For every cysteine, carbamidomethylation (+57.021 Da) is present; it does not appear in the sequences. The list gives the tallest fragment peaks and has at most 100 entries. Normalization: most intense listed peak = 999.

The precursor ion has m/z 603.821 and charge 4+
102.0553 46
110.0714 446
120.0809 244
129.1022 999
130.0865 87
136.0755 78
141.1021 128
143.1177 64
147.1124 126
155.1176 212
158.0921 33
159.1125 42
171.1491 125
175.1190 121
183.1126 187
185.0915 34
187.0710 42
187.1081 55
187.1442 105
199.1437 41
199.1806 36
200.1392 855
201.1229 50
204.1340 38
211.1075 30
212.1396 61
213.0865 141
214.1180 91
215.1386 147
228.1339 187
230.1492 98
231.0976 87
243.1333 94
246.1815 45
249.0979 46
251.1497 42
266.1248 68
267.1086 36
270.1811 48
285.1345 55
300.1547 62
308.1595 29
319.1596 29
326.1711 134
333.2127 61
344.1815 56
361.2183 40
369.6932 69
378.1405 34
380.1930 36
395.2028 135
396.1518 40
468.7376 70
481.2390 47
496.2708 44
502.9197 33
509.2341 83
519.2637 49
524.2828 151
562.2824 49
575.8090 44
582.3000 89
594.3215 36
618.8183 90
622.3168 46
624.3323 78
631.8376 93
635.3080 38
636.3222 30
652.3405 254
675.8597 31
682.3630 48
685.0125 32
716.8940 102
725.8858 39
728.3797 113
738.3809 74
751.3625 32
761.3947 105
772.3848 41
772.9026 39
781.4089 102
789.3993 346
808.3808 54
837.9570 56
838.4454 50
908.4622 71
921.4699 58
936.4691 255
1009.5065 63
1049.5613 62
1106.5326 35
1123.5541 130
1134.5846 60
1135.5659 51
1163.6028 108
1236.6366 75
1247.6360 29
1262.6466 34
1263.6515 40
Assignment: TKLEEHLEGIVNIFHQYSVR (near certain, 98%)
Monoisotopic mass: 2411.2597 Da
Explained intensity: 39%
Bond coverage: 14 of 19
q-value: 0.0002
From protein: Protein S100-A12 (S100A12, P80511)
Taxon: Homo sapiens
Fragment assignments: 102.0553 immonium E | 110.0714 immonium H | 120.0809 immonium F | 136.0755 immonium Y | 158.0921 y(1)-NH3 | 175.1190 y(1) | 212.1396 b(2)-H2O | 230.1492 b(2) | 270.1811 GIV internal | 300.1547 LEG internal | 361.2183 y(3) | 369.6932 b(6)^2+ | 378.1405 EEH-H2O internal | 380.1930 EHL internal | 395.2028 y(6)^2+ | 396.1518 EEH internal | 468.7376 y(7)^2+ | 509.2341 LEEH internal | 519.2637 b(9)^2+ | 524.2828 y(4) | 575.8090 b(10)^2+ | 582.3000 y(9)^2+ | 631.8376 y(10)^2+ | 635.3080 y(5)-NH3 | 652.3405 y(5) | 682.3630 b(12)^2+ | 716.8940 y(12)^2+ | 728.3797 y(18)^3+ | 738.3809 b(6) | 772.3848 y(6)-NH3 | 772.9026 y(13)-NH3^2+ | 781.4089 y(13)^2+ | 789.3993 y(6) | 837.9570 y(14)^2+ | 936.4691 y(7) | 1049.5613 y(8) | 1163.6028 y(9) | 1262.6466 y(10) | 1263.6515 y(10) 13C

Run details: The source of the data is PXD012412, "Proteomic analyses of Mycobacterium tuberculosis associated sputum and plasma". The study's record names Mycobacterium tuberculosis and Homo sapiens. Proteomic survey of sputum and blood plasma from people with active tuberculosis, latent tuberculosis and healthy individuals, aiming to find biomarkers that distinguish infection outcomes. Recorded for this sample: extract: FASP tryptic digest. Cleaved with trypsin. Instrument: Q Exactive (fragmentation by HCD).